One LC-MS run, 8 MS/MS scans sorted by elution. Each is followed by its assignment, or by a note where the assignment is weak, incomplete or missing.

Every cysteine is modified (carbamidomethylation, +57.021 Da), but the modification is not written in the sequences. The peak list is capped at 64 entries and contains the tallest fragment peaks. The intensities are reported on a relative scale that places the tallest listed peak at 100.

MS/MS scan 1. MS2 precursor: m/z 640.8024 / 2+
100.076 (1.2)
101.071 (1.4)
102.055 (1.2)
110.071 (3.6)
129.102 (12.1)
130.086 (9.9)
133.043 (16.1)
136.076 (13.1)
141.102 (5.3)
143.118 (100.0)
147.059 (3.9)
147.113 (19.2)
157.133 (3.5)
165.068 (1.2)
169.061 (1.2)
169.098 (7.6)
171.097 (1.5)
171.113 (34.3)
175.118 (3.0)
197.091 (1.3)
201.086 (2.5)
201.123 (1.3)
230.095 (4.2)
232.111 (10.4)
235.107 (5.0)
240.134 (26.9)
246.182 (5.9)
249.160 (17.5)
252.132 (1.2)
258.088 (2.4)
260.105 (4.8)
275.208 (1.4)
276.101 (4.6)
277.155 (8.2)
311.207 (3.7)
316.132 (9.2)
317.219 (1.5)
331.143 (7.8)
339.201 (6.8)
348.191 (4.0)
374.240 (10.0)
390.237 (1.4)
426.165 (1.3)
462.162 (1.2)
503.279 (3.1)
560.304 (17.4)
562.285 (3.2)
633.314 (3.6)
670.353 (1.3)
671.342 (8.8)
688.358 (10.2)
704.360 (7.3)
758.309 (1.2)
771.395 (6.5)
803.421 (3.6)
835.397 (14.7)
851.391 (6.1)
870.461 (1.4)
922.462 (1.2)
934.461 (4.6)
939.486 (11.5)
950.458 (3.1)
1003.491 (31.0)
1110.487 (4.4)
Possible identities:
#1 AVCVM(diox)QGEGAVK, very likely
Precursor mass error: +0.1 ppm; Share of listed intensity explained: 55%; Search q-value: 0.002; Precursor neutral mass: 1279.590 Da
Marked peaks: a2 = 143.118, b2 = 171.113, y1 = 147.113, y6 = 560.304, imm. C(cam) = 133.043, y1-H2O = 129.102, internal-VC-CO = 232.111, y7 = 688.358, y4 = 374.240, y1-NH3 = 130.086, y7-NH3 = 671.342, b3 = 331.143, y8 = 851.391, y2 = 246.182, internal-VC = 260.105, y10 = 1110.487, y9 = 950.458, y5 = 503.279, y3 = 317.219, imm. Q = 101.071, y7-H2O = 670.353, imm. E = 102.055

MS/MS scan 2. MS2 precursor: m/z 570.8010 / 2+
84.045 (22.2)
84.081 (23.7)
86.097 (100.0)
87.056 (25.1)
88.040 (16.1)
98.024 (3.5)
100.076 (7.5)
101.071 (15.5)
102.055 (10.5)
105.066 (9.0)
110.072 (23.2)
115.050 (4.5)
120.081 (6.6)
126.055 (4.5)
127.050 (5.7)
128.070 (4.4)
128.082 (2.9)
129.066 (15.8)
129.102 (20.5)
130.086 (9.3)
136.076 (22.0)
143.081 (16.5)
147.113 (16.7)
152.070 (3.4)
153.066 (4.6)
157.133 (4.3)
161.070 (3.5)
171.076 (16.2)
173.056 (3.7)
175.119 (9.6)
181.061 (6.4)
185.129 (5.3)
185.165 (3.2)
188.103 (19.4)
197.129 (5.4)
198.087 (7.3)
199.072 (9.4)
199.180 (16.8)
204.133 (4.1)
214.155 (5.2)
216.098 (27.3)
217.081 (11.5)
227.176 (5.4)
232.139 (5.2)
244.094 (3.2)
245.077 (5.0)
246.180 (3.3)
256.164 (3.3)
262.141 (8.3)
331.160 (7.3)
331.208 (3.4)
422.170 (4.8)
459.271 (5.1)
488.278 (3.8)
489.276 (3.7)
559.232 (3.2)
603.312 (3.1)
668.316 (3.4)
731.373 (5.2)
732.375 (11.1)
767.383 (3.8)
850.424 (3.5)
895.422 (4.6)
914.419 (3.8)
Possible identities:
#1 LLM(diox)VYNEVK, long shot
Precursor neutral mass: 1139.587 Da
Marked peaks: imm. L/I = 86.097, imm. N = 87.056, imm. K-NH3 = 84.081, imm. E-H2O = 84.045, imm. Y = 136.076, y1-H2O = 129.102, a2 = 199.180, y1 = 147.113, imm. E = 102.055, y1-NH3 = 130.086, b2 = 227.176, b7 = 895.422, y7 = 914.419, b4 = 489.276, y2 = 246.180

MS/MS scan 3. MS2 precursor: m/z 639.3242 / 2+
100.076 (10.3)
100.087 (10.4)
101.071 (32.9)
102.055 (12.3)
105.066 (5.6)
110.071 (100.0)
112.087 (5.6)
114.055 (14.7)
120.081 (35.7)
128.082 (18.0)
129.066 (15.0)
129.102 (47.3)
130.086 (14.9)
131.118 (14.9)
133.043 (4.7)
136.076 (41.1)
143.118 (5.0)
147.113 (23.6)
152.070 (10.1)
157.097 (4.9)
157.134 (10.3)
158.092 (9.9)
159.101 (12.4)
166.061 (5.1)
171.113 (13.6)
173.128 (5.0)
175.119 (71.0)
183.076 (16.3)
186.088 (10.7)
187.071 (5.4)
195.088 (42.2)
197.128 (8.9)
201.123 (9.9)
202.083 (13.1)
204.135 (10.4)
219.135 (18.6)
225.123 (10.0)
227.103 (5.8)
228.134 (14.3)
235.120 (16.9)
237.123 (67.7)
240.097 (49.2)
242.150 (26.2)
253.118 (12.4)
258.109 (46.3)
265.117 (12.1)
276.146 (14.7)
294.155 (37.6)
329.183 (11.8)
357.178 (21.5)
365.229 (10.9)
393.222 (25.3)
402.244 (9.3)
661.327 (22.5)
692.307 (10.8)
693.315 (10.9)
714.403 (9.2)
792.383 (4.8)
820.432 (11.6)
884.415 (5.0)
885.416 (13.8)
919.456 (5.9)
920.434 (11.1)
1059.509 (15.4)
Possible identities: no reliable match
Precursor neutral mass: 1276.634 Da

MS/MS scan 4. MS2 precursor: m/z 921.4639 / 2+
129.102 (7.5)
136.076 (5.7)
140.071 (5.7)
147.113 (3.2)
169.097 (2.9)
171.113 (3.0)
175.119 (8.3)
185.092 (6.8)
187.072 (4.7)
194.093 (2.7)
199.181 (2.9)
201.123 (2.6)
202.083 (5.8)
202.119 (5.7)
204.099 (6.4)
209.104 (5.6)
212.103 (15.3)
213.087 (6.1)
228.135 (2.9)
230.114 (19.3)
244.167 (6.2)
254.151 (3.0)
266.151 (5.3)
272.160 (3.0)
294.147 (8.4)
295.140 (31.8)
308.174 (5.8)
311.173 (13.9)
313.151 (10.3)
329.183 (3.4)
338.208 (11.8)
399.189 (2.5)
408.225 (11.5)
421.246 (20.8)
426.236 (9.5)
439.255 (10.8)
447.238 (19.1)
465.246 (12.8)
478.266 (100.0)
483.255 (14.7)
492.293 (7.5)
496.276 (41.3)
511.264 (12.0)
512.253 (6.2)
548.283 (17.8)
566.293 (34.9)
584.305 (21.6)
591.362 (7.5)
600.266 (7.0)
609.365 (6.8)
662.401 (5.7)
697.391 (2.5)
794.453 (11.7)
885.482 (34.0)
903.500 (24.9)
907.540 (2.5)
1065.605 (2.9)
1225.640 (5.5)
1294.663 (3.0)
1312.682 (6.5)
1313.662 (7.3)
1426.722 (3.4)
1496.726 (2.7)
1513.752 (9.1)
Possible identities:
#1 QTVSNSCGTIGLIHAVAN, near certain
Precursor mass error: +1.7 ppm; Share of listed intensity explained: 24%; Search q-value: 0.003; Precursor neutral mass: 1840.913 Da; Specificity: one end was not made by the enzyme
Marked peaks: b2 = 230.114, b2-H2O = 212.103, b3-H2O = 311.173, y5 = 511.264, y8 = 794.453, y15 = 1513.752, b13-H2O = 1313.662, b6-NH3 = 600.266, y13 = 1312.682, y2 = 204.099, b5-H2O = 512.253, b2-NH3 = 213.087, internal-HAV = 308.174, a2 = 202.119, y12 = 1225.640, y2-NH3 = 187.072, b3 = 329.183, y14 = 1426.722, y13-H2O = 1294.663, internal-GTI-H2O = 254.151, internal-GTI = 272.160, y11 = 1065.605, y15-NH3 = 1496.726, y9 = 907.540, b4-NH3 = 399.189

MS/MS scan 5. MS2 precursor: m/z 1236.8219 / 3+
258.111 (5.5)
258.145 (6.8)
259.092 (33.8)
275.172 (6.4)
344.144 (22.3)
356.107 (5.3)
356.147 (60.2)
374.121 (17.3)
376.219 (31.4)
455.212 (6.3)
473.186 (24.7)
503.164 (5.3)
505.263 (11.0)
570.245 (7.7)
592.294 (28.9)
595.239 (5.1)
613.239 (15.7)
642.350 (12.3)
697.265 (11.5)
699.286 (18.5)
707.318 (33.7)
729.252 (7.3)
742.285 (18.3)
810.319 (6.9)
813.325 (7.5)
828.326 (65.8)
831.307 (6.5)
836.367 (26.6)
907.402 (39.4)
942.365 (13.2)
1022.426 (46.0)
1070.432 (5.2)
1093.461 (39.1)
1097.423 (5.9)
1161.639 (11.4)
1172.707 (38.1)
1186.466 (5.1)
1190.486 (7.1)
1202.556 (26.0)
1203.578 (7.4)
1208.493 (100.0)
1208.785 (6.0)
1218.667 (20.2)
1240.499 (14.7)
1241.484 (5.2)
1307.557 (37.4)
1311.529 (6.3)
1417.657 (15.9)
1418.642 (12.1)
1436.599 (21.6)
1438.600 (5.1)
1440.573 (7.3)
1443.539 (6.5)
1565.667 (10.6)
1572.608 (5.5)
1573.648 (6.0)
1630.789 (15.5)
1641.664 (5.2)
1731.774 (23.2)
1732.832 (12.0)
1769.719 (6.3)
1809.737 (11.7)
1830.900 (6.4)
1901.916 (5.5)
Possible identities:
#1 VDEEPEEPEDAAEEAEQDEEEVDADAEDSETQK isolated at M+2, very likely
#2 VDEEPEEPEDAAEEAEQ(deam)DEEEVDADAEDSETQK isolated at M+1, long shot
Share of listed intensity explained: 69%; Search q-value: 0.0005; From protein: Endoplasmin (HSP90B1, H0ZLS8); Precursor neutral mass: 3707.444 Da (M+2 peak)
Marked peaks under the best match: y11 = 1208.493, b7 = 828.326, internal-EEP = 356.147, y9 = 1022.426, y8 = 907.402, y10 = 1093.461, y12 = 1307.557, internal-EE = 259.092, y6 = 707.318, y3 = 376.219, y5 = 592.294, y7 = 836.367, b4 = 473.186, b3 = 344.144, y13 = 1436.599, b6 = 699.286, internal-DEE = 374.121, b11 = 1240.499, y16 = 1809.737, internal-PEEPED = 697.265, y4 = 505.263, y14 = 1565.667, b5 = 570.245, b13 = 1440.573, y11-H2O = 1190.486, b7-H2O = 810.319, y2-NH3 = 258.145, y2 = 275.172, b12 = 1311.529, b16 = 1769.719, internal-EQ = 258.111, internal-DEEE = 503.164, internal-DEE-H2O = 356.107

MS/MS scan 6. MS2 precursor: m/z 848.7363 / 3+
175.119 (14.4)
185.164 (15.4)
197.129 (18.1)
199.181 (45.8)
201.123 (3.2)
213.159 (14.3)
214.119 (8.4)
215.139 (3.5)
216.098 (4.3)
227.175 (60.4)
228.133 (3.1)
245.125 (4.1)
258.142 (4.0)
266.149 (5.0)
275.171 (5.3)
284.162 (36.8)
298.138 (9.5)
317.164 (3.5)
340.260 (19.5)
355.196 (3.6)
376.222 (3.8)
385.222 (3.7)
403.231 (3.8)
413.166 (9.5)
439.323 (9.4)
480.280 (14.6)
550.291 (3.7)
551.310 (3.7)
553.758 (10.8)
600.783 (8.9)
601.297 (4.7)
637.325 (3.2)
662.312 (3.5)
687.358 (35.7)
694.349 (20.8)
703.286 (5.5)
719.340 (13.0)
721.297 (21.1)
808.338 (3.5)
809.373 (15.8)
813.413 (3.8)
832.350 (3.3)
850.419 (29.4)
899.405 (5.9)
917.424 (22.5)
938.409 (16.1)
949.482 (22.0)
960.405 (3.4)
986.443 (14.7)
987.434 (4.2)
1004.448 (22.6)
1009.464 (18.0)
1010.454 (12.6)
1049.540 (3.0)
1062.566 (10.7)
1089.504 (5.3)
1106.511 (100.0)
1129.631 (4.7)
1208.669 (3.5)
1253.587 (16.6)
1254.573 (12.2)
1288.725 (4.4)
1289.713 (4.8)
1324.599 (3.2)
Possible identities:
#1 GVGMGM(ox)TAPVSITAFPAEDGSFQQK isolated at M+2, toss-up
#2 GVGM(ox)GMTAPVSITAFPAEDGSFQQK isolated at M+2, toss-up
From protein: Heme-binding protein 1 (HEBP1, A0A674HK34); Precursor neutral mass: 2543.187 Da (M+2 peak)
Marked peaks under the best match: y10 = 1106.511, internal-PVS = 284.162, b11 = 1004.448, b10 = 917.424, b8 = 721.297, y6 = 694.349, y9 = 1009.464, y11 = 1253.587, y8 = 938.409, y7 = 809.373, b11-H2O = 986.443, y10 2+ = 553.758, internal-PAED = 413.166, internal-PAE = 298.138, b3 = 214.119, b10-H2O = 899.405, b8-H2O = 703.286, y10-NH3 = 1089.504, y2 = 275.171, internal-PVS-H2O = 266.149, y2-NH3 = 258.142, y3 = 403.231, y4 = 550.291, internal-APVS = 355.196, y12 = 1324.599, y5 = 637.325

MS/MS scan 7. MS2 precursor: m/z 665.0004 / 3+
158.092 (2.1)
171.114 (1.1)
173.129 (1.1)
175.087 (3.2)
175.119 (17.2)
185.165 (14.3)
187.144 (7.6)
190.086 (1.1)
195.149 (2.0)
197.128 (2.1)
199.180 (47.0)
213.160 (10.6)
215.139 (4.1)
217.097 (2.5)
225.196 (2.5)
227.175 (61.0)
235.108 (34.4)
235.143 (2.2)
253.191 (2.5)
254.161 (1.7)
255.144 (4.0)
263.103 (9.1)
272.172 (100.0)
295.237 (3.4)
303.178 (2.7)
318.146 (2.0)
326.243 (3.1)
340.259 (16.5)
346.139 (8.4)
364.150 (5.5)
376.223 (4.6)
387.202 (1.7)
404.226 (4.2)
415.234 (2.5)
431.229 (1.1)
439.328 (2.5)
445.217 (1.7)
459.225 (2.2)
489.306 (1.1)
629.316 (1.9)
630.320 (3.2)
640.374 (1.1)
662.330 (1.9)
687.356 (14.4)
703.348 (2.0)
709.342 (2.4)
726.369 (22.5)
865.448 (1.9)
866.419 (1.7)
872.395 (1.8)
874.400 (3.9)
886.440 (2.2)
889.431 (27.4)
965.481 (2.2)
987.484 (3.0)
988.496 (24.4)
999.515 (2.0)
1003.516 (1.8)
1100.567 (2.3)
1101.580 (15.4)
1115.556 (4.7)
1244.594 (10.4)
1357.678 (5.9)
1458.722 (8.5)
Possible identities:
#1 DFTLEQLRPFDGVSDPR isolated at M+1, near certain
Share of listed intensity explained: 38%; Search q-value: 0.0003; From protein: Membrane-associated progesterone receptor component 1 (PGRMC1, A0A674HA47); Precursor neutral mass: 1991.979 Da (M+1 peak)
Marked peaks: y2 = 272.172, a2 = 235.108, y1 = 175.119, b9 iso1 = 1101.580, b2 = 263.103, b3-H2O = 346.139, b3 = 364.150, y2-NH3 = 255.144, y8-H2O = 874.400, y6 = 630.320, b9 = 1100.567, b4-H2O = 459.225, y1-NH3 = 158.092, y15 2+ = 865.448, b8 = 1003.516, y3 = 387.202, y2-H2O = 254.161

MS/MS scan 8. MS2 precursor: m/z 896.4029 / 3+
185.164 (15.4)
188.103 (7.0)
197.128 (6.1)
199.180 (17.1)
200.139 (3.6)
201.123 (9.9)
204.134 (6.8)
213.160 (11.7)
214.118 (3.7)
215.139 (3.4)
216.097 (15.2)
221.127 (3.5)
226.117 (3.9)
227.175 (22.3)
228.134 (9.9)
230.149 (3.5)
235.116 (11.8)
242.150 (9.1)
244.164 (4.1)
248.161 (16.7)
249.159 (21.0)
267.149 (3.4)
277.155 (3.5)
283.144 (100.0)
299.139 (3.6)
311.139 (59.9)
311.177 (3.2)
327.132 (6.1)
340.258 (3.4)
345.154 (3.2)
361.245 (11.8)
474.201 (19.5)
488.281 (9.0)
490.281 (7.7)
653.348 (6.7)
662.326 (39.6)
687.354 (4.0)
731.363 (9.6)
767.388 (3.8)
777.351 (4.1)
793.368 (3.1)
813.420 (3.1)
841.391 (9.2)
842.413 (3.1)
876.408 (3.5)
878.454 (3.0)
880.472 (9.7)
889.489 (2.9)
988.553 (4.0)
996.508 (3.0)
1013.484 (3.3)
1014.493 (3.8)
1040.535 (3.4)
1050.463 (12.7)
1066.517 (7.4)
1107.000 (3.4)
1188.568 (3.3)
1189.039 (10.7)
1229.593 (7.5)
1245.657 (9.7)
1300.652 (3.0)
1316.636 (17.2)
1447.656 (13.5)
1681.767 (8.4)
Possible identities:
#1 FYYISDDTPHMSYADLNYELTK isolated at M+1, near certain
Share of listed intensity explained: 60%; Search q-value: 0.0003; From protein: (S)-2-hydroxy-acid oxidase (HAO2, A0A674GWD7); Precursor neutral mass: 2686.187 Da (M+1 peak)
Marked peaks: a2 = 283.144, b2 = 311.139, internal-YI-CO = 249.159, b3 = 474.201, y11 = 1316.636, y2 = 248.161, y12 = 1447.656, y18 2+ = 1050.463, internal-PH = 235.116, y3 = 361.245, internal-IS = 201.123, internal-LN = 228.134, y7 = 880.472, y14 2+ = 841.391, y14 = 1681.767, y4 = 490.281, y10 = 1229.593, y9 = 1066.517, y5 = 653.348, internal-LT-H2O = 197.128, internal-YY = 327.132, y6 = 767.388, internal-LN-CO = 200.139, internal-YY-CO = 299.139, y2-H2O = 230.149, internal-YI = 277.155, internal-LT = 215.139, y19 2+ = 1107.000

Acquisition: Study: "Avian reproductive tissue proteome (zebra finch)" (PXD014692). The biological source of the sample is Taeniopygia guttata. The sample: run type: fraction series; extract: RIPA buffer protein extract, SDS-PAGE in-gel tryptic digest. The proteins had been digested by trypsin. Precursors were fragmented using HCD; instrument: Q Exactive.